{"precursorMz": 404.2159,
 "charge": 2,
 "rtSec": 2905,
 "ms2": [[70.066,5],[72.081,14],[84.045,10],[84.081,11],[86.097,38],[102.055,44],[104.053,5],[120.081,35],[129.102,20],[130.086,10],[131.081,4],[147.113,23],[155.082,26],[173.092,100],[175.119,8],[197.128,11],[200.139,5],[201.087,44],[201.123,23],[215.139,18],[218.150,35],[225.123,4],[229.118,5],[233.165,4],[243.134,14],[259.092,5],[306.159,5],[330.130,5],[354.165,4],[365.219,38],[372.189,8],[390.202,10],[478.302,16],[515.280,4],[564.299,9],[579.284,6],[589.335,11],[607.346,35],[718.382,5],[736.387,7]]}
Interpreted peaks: 84.045 imm. E-H2O | 84.081 imm. K-NH3 | 86.097 imm. L/I | 102.055 imm. E | 120.081 imm. F | 129.102 y1-H2O | 130.086 y1-NH3 | 147.113 y1 | 173.092 a2 | 200.139 y2-H2O | 201.087 b2 | 201.123 y2-NH3 | 215.139 int(EI-CO) | 218.150 y2 | 225.123 int(EI-H2O) | 243.134 int(EI) | 259.092 int(EE) | 330.130 b3 | 365.219 y3 | 372.189 int(EIF-H2O) | 390.202 int(EIF) | 478.302 y4 | 589.335 y5-H2O | 607.346 y5 | 718.382 y6-H2O | 736.387 y6
ID: AEEIFAK (0.99)
PTMs: none | Formula: C37H58N8O12 | Theoretical neutral mass: 806.4174 Da | Intensity explained: 84% | Bond coverage: 6 of 6 | Species: Arabidopsis thaliana | Observed mass: 806.417 Da

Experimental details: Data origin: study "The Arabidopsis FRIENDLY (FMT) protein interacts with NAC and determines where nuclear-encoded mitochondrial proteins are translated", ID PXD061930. The sample derives from Arabidopsis thaliana. Seedlings grown 8 days in liquid medium, labelled 6 h with 100 µM biotin (optionally 1 h cycloheximide pre-treatment); streptavidin purification of biotinylated proteins, on-bead trypsin digestion; EASY-nLC 1000 with Q Exactive Plus. Experimental condition: material: seedlings; time: 8 days growth, 6 h biotin labelling; medium: liquid medium; extract: streptavidin-purified biotinylated proteins, on-bead trypsin digest. The peptides come from proteins digested with trypsin. Data acquired on Q Exactive Plus.